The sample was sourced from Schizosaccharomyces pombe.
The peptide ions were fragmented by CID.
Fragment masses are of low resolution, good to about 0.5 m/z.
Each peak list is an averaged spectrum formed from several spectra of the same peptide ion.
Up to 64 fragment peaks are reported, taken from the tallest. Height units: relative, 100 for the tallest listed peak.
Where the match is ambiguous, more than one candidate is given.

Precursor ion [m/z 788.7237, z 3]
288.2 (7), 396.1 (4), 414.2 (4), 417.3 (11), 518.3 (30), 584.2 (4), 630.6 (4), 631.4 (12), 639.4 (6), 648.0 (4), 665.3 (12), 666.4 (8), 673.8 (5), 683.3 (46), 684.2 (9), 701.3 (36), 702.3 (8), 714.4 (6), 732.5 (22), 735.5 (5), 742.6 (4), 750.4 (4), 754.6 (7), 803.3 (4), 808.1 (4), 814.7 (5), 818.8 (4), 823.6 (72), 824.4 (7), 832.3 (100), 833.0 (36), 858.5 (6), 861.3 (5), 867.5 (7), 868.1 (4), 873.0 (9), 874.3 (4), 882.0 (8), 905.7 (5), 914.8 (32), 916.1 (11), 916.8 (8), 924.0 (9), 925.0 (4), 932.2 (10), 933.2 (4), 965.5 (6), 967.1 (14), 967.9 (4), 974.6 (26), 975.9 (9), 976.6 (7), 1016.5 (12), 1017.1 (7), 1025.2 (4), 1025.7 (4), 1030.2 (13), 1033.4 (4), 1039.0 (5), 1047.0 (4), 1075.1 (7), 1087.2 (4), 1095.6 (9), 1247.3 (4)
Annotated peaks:
y2 +LR	288.2
y3 +E	417.3
y4 +T	518.3
y5 +L	631.4
y6 +T	732.5
y11²⁺	639.4
y15²⁺	832.3
y16²⁺ +V	882.0
y18²⁺ +TS	975.9
y19²⁺ +V	1025.7
y20²⁺ +V	1075.1
b5	414.2
b8 +TSV	701.3
b19²⁺	924.0
b20²⁺ +T	974.6
b21²⁺ +E	1039.0
b22²⁺ +L	1095.6
y6-H2O	714.4
y15-H2O²⁺	823.6
y16-H2O²⁺	873.0
y18-H2O²⁺	967.1
y19-H2O²⁺	1016.5
b18-H2O²⁺	858.5
b19-H2O²⁺	914.8
b20-H2O²⁺	965.5
b21-H2O²⁺	1030.2
y12²⁺ or b8-H2O	683.3
b8 iso1	702.3
Potential peptides: {"GTGVVTSVPSDSPDDFATLTELR": "99%"}
Chemical formula: C101H162N26O39
Monoisotopic mass: 2363.1492 Da
Matched intensity: 70%
Cleavages seen: 12 of 22
Protein: Putative leucine--tRNA ligase, cytoplasmic (lrs1, Q10490)